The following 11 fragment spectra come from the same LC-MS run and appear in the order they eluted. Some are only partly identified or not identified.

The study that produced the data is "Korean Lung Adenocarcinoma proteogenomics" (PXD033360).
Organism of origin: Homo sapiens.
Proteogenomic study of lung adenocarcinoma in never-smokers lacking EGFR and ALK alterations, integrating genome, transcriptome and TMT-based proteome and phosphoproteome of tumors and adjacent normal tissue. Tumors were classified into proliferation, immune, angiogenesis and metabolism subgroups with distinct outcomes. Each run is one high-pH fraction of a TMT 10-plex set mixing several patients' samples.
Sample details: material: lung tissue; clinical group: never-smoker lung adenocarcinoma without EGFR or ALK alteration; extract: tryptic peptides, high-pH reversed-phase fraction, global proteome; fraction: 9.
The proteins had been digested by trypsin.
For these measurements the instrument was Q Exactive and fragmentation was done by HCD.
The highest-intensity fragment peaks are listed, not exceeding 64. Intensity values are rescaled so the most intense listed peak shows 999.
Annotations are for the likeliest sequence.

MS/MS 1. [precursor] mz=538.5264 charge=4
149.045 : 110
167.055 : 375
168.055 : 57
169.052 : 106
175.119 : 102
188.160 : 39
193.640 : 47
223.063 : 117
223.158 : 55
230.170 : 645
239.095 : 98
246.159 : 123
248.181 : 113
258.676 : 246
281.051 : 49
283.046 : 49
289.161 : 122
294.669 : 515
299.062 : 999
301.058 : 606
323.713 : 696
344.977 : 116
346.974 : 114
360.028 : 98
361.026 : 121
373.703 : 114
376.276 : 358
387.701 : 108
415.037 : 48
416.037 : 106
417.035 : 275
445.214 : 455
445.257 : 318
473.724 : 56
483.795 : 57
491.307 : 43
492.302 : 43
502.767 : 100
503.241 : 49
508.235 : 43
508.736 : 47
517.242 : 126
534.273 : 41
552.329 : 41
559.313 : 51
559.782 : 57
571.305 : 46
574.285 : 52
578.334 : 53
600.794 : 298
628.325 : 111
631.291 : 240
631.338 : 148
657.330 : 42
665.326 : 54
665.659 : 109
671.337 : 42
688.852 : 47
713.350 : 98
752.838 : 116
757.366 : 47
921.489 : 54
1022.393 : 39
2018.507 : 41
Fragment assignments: 376.276 y1+ +K[+229.1629]; 323.713 y3++ +NR; 445.257 y5++ +QD; 502.767 y6++ +D; 559.313 y7++ +L; 631.338 y9++ +GS; 688.852 y10++ +D; 193.640 b1++ +[+229.1629]-R; 294.669 b3++ +SD; 387.701 b5++ +GE; 445.214 b6++ +D; 473.724 b7++ +G; 517.242 b8++ +S; 631.291 b10++ +LD; 752.838 b12++ +QD; 571.305 b3-NH3+; 628.325 b4-NH3+; 757.366 b5-NH3+; 508.235 b8-H2O++; 230.170 tag ion; 508.736 b8-H2O++ 13C
Peptide: [+229.1629]-RSDGEDGSLDQDNRK[+229.1629] at M+1 [firm]
PTMs: a TMT 6/10/11-plex tag on the N-terminus and a TMT 6/10/11-plex tag on K15; Chemical formula: C80[13C]8H146N26[15N]2O34; Calculated mass: 2149.0765 Da; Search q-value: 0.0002

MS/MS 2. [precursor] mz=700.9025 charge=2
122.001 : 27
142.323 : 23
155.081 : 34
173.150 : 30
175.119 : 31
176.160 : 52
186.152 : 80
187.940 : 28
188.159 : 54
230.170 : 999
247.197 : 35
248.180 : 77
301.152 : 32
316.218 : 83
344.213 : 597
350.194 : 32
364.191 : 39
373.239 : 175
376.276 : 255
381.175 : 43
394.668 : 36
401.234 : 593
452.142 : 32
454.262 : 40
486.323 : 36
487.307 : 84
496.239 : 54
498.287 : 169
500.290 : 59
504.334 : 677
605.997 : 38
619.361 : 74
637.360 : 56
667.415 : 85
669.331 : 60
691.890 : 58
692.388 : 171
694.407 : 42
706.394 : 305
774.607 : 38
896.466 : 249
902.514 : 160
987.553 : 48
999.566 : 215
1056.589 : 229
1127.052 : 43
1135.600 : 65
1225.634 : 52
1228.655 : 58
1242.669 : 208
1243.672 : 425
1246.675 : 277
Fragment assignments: 376.276 y1+ +K[+229.1629]; 504.334 y2+ +Q; 619.361 y3+ +D; 706.394 y4+ +S; 902.514 y6+ +PV; 999.566 y7+ +P; 500.290 y7++; 1056.589 y8+ +G; 344.213 b1+ +[+229.1629]-N; 401.234 b2+ +G; 498.287 b3+ +P; 694.407 b5+ +PV; 896.466 b7+ +SD; 486.323 y2-H2O+; 487.307 y2-NH3+; 316.218 a1+; 373.239 a2+; 691.890 precursor-NH3++; 155.081 internal GP; 496.239 internal PPVSD; 230.170 tag ion; 692.388 precursor-NH3++ 13C
Peptide: [+229.1629]-NGPPVSDQK[+229.1629] at M+1 [firm]
PTMs: a TMT 6/10/11-plex tag on the N-terminus and a TMT 6/10/11-plex tag on K9; Chemical formula: C55[13C]8H104N14[15N]2O19; Calculated mass: 1398.7873 Da; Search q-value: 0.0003

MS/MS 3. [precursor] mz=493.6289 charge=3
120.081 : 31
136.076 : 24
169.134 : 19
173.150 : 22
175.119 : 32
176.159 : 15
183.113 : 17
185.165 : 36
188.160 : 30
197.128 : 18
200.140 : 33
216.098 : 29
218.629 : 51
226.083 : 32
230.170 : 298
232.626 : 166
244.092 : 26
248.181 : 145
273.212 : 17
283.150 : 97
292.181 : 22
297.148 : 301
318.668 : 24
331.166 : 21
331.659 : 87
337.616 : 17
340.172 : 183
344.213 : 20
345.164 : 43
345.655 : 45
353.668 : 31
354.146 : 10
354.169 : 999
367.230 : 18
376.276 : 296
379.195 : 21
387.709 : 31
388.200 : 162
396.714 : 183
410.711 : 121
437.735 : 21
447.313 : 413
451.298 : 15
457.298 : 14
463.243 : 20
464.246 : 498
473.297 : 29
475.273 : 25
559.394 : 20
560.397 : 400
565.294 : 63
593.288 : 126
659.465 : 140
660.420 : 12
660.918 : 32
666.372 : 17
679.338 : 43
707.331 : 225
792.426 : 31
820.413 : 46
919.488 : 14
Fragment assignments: 376.276 y1+ +K[+229.1629]; 447.313 y2+ +A; 560.397 y3+ +I; 659.465 y4+ +V; 464.246 b2+ +[+229.1629]-D[-18.0106]H; 232.626 b2++; 593.288 b3+ +E; 297.148 b3++; 707.331 b4+ +N; 354.169 b4++; 820.413 b5+ +I; 410.711 b5++; 919.488 b6+ +V; 345.164 b4-H2O++; 345.655 b4-NH3++; 565.294 a3+; 679.338 a4+; 216.098 internal EN-CO; 226.083 internal EN-H2O; 244.092 internal EN; 230.170 tag ion
Peptide: [+229.1629]-D[-18.0106]HENIVIAK[+229.1629] [good]
PTMs: a TMT 6/10/11-plex tag on the N-terminus, dehydration on D1 and a TMT 6/10/11-plex tag on K9; Chemical formula: C61[13C]8H113N15[15N]2O18; Calculated mass: 1477.8659 Da; Precursor mass error: -0.7 ppm; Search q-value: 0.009

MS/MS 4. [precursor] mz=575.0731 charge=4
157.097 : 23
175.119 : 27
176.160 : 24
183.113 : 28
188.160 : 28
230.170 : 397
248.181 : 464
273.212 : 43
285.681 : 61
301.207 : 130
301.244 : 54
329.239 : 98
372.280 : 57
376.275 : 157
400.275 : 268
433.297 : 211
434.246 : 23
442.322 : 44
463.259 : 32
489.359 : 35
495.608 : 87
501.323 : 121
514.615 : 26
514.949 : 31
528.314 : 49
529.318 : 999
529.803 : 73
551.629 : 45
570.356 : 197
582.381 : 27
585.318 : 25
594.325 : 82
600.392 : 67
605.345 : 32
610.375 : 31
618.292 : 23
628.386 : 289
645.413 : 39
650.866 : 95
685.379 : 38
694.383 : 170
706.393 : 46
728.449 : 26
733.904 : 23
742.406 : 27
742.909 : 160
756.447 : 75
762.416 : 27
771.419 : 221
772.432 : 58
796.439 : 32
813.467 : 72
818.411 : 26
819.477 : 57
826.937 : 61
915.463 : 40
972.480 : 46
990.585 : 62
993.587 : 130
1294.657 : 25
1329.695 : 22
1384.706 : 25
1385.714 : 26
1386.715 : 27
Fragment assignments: -
Peptide: no peptide assigned

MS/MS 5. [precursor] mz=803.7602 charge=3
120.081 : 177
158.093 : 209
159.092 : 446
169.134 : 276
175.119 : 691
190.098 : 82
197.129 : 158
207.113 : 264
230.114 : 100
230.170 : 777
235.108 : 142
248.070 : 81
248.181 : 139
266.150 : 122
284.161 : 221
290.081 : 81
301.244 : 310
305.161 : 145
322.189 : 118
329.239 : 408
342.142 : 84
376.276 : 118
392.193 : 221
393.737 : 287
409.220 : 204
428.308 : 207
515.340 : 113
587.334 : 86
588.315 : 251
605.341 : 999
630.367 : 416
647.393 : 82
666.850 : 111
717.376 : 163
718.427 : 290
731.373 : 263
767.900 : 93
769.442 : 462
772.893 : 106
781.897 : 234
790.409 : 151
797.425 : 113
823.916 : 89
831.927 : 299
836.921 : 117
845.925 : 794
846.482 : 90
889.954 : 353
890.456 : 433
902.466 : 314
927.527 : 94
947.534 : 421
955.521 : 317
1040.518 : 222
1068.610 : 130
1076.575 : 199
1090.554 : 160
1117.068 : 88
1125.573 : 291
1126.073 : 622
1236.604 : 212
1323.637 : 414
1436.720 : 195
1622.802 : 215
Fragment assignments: 175.119 y1+ +R; 322.189 y2+ +F; 409.220 y3+ +S; 605.341 y5+ +PV; 718.427 y6+ +L; 846.482 y7+ +Q; 947.534 y8+ +T; 1076.575 y9+ +E; 1236.604 y10+ +C[+57.0215]; 1323.637 y11+ +S; 1436.720 y12+ +L; 1622.802 y13+ +W; 889.954 y14++ +R; 1040.518 y17++ +VSD; 329.239 b1+ +[+229.1629]-V; 428.308 b2+ +V; 515.340 b3+ +S; 630.367 b4+ +D; 393.737 b5++ +R; 666.850 b9++; 731.373 b10++ +E; 781.897 b11++ +T; 845.925 b12++ +Q; 902.466 b13++ +L; 158.093 y1-NH3+; 305.161 y2-NH3+; 392.193 y3-NH3+; 587.334 y5-H2O+; 588.315 y5-NH3+; 769.442 b5-NH3+; 955.521 b6-NH3+; 1068.610 b7-NH3+; 772.893 b11-H2O++; 836.921 b12-H2O++; 301.244 a1+; 797.425 precursor-H2O+++; 169.134 internal PV-CO; 197.129 internal PV; 207.113 internal SF-CO; 230.114 internal TQ; 235.108 internal SF; 248.070 internal SC[+57.0215]; 266.150 internal PVS-H2O; 284.161 internal PVS; 290.081 internal C[+57.0215]E; 120.081 Imm-F; 159.092 Imm-W; 230.170 tag ion; 890.456 y14++ 13C
Peptide: [+229.1629]-VVSDRWLSC[+57.0215]ETQLPVSFR at M+1 [firm]
PTMs: a TMT 6/10/11-plex tag on the N-terminus and carbamidomethylation on C9; Chemical formula: C104[13C]4H171N28[15N]O31S; Calculated mass: 2407.2521 Da; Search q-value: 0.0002

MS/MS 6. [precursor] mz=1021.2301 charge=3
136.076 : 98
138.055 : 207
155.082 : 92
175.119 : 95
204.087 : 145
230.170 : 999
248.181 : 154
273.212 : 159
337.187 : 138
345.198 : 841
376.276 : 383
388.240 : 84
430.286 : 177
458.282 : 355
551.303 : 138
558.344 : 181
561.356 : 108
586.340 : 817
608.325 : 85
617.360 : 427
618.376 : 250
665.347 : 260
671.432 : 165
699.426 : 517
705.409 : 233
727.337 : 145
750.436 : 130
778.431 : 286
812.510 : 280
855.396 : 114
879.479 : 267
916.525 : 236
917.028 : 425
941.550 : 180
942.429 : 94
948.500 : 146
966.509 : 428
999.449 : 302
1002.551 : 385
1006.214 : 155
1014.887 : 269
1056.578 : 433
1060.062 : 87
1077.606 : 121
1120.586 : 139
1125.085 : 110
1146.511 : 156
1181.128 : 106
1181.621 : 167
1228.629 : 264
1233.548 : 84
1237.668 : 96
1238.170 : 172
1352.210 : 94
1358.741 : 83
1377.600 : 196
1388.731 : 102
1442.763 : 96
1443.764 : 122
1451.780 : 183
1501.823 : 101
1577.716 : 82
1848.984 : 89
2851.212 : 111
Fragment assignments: 376.276 y1+ +K[+229.1629]; 561.356 y3+ +GQ; 618.376 y4+ +G; 705.409 y5+ +S; 1077.606 y9+; 617.360 y10++ +R; 916.525 y16++; 1002.551 y18++ +GD; 1060.062 y19++ +D; 1181.128 y21++ +LE; 1237.668 y22++ +L; 345.198 b1+ +[+229.1629]-D; 458.282 b2+ +L; 586.340 b3+ +Q; 699.426 b4+ +L; 812.510 b5+ +L; 941.550 b6+ +E; 1056.578 b7+ +D; 1228.629 b9+ +GD; 1442.763 b11+ +LT; 1388.731 y12-NH3+; 1501.823 y13-NH3+; 430.286 a2+; 558.344 a3+; 671.432 a4+; 1014.887 precursor-NH3+++; 230.170 tag ion; 917.028 y16++ 13C; 1181.621 y21++ 13C; 1238.170 y22++ 13C; 1443.764 b11+ 13C
Peptide: [+229.1629]-DLQLLEDGDLTVIGDRGTTLSGGQK[+229.1629] at M+2 [firm]
PTMs: a TMT 6/10/11-plex tag on the N-terminus and a TMT 6/10/11-plex tag on K25; Chemical formula: C125[13C]8H225N33[15N]2O46; Calculated mass: 3058.6552 Da; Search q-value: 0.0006

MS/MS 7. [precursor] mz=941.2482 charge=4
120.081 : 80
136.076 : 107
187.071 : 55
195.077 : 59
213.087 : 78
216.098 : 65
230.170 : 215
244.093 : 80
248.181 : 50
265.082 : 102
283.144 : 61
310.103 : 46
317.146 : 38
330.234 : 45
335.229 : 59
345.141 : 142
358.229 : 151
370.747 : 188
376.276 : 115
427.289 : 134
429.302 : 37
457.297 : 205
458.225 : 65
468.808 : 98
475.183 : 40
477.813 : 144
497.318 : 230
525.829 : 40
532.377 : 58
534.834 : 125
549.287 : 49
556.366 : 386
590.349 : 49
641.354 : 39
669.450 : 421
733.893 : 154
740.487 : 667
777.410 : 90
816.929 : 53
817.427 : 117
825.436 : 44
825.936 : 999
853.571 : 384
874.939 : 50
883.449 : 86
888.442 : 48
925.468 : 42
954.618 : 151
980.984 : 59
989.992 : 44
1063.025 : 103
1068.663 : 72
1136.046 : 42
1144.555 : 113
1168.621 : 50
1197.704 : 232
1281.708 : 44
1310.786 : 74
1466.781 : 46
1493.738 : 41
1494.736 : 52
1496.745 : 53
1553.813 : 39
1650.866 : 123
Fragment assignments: 376.276 y1+ +K[+229.1629]; 532.377 y2+ +R; 1168.621 y7+; 1281.708 y8+ +L; 641.354 y8++; 1466.781 y10+ +GQ; 733.893 y10++; 1553.813 y11+ +S; 777.410 y11++; 1650.866 y12+ +P; 825.936 y12++; 883.449 y13++ +D; 358.229 b1+ +[+229.1629]-Q; 457.297 b2+ +V; 556.366 b3+ +V; 669.450 b4+ +I; 740.487 b5+ +A; 853.571 b6+ +L; 954.618 b7+ +T; 1068.663 b9+ +GG; 1197.704 b10+ +E; 1310.786 b11+ +L; 816.929 y12-H2O++; 817.427 y12-NH3++; 874.939 y13-NH3++; 330.234 a1+; 429.302 a2+; 187.071 internal GE; 213.087 internal DP; 216.098 internal TGG; 244.093 internal NE; 345.141 internal TGGE; 120.081 Imm-F; 136.076 Imm-Y; 230.170 tag ion
Peptide: [+229.1629]-QVVIALTGGELVYFEM[+15.9949]DPSGQLNEYTERK[+229.1629] at M+1 [firm]
PTMs: a TMT 6/10/11-plex tag on the N-terminus, oxidation on M16 and a TMT 6/10/11-plex tag on K29; Chemical formula: C162[13C]8H268N38[15N]2O53S; Calculated mass: 3759.9435 Da; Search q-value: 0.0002

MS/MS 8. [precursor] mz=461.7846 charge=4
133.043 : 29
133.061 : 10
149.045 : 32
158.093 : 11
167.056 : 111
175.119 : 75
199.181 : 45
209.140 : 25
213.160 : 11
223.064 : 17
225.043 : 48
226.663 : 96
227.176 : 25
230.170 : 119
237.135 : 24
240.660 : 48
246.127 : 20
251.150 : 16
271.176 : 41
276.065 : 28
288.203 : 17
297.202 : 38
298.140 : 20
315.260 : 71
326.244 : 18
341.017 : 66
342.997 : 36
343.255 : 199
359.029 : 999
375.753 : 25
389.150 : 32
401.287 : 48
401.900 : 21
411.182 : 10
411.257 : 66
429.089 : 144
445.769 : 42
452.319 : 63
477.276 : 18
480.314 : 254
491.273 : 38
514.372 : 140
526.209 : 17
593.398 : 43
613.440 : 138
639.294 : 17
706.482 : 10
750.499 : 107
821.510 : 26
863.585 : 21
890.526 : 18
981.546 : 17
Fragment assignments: 175.119 y1+ +R; 288.203 y2+ +I; 401.287 y3+ +L; 514.372 y4+ +L; 613.440 y5+ +V; 750.499 y6+ +H; 375.753 y6++; 863.585 y7+ +I; 343.255 b1+ +[+229.1629]-L; 480.314 b2+ +H; 240.660 b2++; 593.398 b3+ +L; 297.202 b3++; 706.482 b4+ +L; 821.510 b5+ +D; 411.257 b5++; 981.546 b6+ +C[+57.0215]; 491.273 b6++; 158.093 y1-NH3+; 271.176 y2-NH3+; 315.260 a1+; 452.319 a2+; 199.181 internal LL-CO; 209.140 internal HV-CO; 213.160 internal VL; 227.176 internal LL; 237.135 internal HV; 251.150 internal HL; 276.065 internal DC[+57.0215]; 326.244 internal VLL; 389.150 internal LDC[+57.0215]; 411.182 internal C[+57.0215]IH; 526.209 internal DC[+57.0215]IH; 133.043 Imm-C(cam); 230.170 tag ion
Peptide: [+229.1629]-LHLLDC[+57.0215]IHVLLIR [firm]
PTMs: a TMT 6/10/11-plex tag on the N-terminus and carbamidomethylation on C6; Chemical formula: C82[13C]4H147N22[15N]O19S; Calculated mass: 1843.1069 Da; Precursor mass error: +1.3 ppm; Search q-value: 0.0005

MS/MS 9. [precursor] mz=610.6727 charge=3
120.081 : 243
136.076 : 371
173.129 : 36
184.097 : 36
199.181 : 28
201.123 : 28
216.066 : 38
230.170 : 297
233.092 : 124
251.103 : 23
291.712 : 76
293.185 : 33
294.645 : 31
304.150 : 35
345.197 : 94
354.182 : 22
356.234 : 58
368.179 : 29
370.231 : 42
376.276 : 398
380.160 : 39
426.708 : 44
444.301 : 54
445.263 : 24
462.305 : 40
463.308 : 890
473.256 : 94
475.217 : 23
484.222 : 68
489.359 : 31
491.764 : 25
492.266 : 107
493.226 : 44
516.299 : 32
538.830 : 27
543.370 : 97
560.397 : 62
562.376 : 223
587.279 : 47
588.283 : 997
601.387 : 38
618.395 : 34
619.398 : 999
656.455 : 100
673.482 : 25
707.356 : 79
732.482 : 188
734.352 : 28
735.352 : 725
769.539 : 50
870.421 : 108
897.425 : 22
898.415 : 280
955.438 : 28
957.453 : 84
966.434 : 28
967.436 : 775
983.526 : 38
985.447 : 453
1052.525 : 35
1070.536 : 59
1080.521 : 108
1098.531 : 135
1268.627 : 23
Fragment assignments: 376.276 y1+ +K[+229.1629]; 463.308 y2+ +S; 562.376 y3+ +V; 619.398 y4+ +G; 732.482 y5+ +L; 345.197 b1+ +[+229.1629]-D; 473.256 b2+ +Q; 588.283 b3+ +D; 735.352 b4+ +F; 898.415 b5+ +Y; 985.447 b6+ +S; 1098.531 b7+ +L; 1268.627 b9+ +LG; 601.387 y4-H2O+; 967.436 b6-H2O+; 1080.521 b7-H2O+; 445.263 a2+; 707.356 a4+; 870.421 a5+; 957.453 a6+; 1070.536 a7+; 173.129 internal SL-CO; 201.123 internal SL; 233.092 internal YS-H2O; 251.103 internal YS; 120.081 Imm-F; 136.076 Imm-Y; 230.170 tag ion
Peptide: [+229.1629]-DQDFYSLLGVSK[+229.1629] [firm]
PTMs: a TMT 6/10/11-plex tag on the N-terminus and a TMT 6/10/11-plex tag on K12; Chemical formula: C78[13C]8H134N16[15N]2O25; Calculated mass: 1828.9977 Da; Precursor mass error: -0.8 ppm; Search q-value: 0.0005

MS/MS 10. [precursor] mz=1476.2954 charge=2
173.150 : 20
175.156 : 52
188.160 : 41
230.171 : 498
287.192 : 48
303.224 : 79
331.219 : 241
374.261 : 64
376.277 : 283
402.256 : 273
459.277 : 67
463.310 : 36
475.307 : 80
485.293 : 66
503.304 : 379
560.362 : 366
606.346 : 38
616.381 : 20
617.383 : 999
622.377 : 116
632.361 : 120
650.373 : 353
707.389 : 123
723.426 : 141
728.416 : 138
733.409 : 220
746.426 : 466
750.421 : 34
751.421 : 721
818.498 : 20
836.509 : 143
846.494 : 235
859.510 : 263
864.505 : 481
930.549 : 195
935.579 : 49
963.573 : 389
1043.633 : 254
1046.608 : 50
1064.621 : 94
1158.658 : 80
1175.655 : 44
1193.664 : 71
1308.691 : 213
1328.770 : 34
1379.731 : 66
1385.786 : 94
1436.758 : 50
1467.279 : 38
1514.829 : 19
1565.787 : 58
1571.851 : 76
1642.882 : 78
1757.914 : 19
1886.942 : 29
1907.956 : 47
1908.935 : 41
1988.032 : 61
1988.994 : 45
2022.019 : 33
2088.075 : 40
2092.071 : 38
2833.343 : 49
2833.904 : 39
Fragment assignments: 376.277 y1+ +K[+229.1629]; 463.310 y2+ +S; 560.362 y3+ +P; 617.383 y4+ +G; 746.426 y5+ +E; 859.510 y6+ +I; 930.549 y7+ +A; 1043.633 y8+ +L; 1158.658 y9+ +D; 1328.770 y11+ +GL; 1385.786 y12+ +G; 1514.829 y13+ +E; 1571.851 y14+ +G; 1642.882 y15+ +A; 1757.914 y16+ +D; 331.219 b1+ +[+229.1629]-T; 402.256 b2+ +A; 503.304 b3+ +T; 650.373 b4+ +F; 751.421 b5+ +T; 864.505 b6+ +I; 963.573 b7+ +V; 1064.621 b8+ +T; 1193.664 b9+ +E; 1308.691 b10+ +D; 1379.731 b11+ +A; 1436.758 b12+ +G; 1565.787 b13+ +E; 1907.956 b17+; 2092.071 b19+ +LA; 728.416 y5-H2O+; 485.293 b3-H2O+; 632.361 b4-H2O+; 733.409 b5-H2O+; 846.494 b6-H2O+; 1046.608 b8-H2O+; 1175.655 b9-H2O+; 303.224 a1+; 374.261 a2+; 475.307 a3+; 622.377 a4+; 723.426 a5+; 836.509 a6+; 935.579 a7+; 1467.279 precursor-NH3++; 230.171 tag ion
Peptide: [+229.1629]-TATFTIVTEDAGEGGLDLAIEGPSK[+229.1629] at M+1 [good]
PTMs: a TMT 6/10/11-plex tag on the N-terminus and a TMT 6/10/11-plex tag on K25; Chemical formula: C124[13C]8H214N28[15N]2O45; Calculated mass: 2949.5588 Da; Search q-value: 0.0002

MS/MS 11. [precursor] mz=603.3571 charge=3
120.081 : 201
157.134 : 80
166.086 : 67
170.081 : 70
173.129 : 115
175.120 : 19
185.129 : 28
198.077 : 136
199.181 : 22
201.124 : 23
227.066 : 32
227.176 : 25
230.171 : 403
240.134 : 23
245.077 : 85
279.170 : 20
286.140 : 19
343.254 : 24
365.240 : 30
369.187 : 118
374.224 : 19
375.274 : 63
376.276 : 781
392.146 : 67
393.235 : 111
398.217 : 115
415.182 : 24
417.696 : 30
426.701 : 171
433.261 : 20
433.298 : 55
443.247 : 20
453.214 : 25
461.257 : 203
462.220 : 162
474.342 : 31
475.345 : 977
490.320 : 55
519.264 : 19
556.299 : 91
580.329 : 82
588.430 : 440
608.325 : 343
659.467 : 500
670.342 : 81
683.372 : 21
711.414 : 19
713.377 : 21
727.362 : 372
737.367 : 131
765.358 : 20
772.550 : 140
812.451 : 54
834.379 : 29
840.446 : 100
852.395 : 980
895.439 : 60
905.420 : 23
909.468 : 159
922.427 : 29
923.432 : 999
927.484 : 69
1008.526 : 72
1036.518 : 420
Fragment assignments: 376.276 y1+ +K[+229.1629]; 475.345 y2+ +V; 588.430 y3+ +I; 659.467 y4+ +A; 772.550 y5+ +L; 374.224 b2+ +[+229.1629]-SG; 461.257 b3+ +S; 608.325 b4+ +F; 737.367 b5+ +E; 852.395 b6+ +D; 923.432 b7+ +A; 1036.518 b8+ +L; 443.247 b3-H2O+; 834.379 b6-H2O+; 905.420 b7-H2O+; 433.261 a3+; 580.329 a4+; 895.439 a7+; 1008.526 a8+; 157.134 internal AL-CO; 185.129 internal AL; 199.181 internal LL-CO; 227.066 internal ED-H2O; 227.176 internal LL; 245.077 internal ED; 392.146 internal FED; 120.081 Imm-F; 230.171 tag ion
Peptide: [+229.1629]-SGSFEDALLAIVK[+229.1629] [firm]
PTMs: a TMT 6/10/11-plex tag on the N-terminus and a TMT 6/10/11-plex tag on K13; Chemical formula: C77[13C]8H140N16[15N]2O24; Calculated mass: 1807.0497 Da; Precursor mass error: -0.1 ppm; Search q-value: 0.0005